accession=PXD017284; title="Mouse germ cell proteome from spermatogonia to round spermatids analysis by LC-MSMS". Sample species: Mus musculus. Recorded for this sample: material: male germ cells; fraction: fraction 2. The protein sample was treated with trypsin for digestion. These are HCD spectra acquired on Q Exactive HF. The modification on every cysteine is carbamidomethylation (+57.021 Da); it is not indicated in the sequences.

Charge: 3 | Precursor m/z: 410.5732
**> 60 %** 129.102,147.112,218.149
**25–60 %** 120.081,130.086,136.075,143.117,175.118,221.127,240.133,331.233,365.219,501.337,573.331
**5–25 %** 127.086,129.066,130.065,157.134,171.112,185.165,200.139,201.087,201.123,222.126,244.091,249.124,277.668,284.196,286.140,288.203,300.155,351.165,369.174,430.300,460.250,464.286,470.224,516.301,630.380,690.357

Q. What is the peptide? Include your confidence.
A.
1) QKETLEAVLAK	99%

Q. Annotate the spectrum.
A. 120.081 b2-H2O++ | 129.102 y1-H2O+ | 130.086 y1-NH3+ | 143.117 int(AV-CO) | 147.112 y1+ | 171.112 int(AV) | 200.139 y2-H2O+ | 201.087 int(EA) | 201.123 y2-NH3+ | 218.149 y2+ | 240.133 b2-NH3+ | 284.196 int(AVL) | 300.155 int(EAV) | 331.233 y3+ | 369.174 b3-NH3+ | 430.300 y4+ | 470.224 b4-NH3+ | 501.337 y5+ | 630.380 y6+

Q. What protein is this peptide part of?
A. L-fucose kinase (Fcsk, Q7TMC8), residues 1039 to 1049.

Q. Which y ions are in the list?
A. y1, y2, y3, y4, y5 and y6.

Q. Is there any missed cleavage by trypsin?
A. The sequence shows 1: after K2.

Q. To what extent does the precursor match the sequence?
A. Calculated m/z 410.5748 implies an error of -4.0 ppm.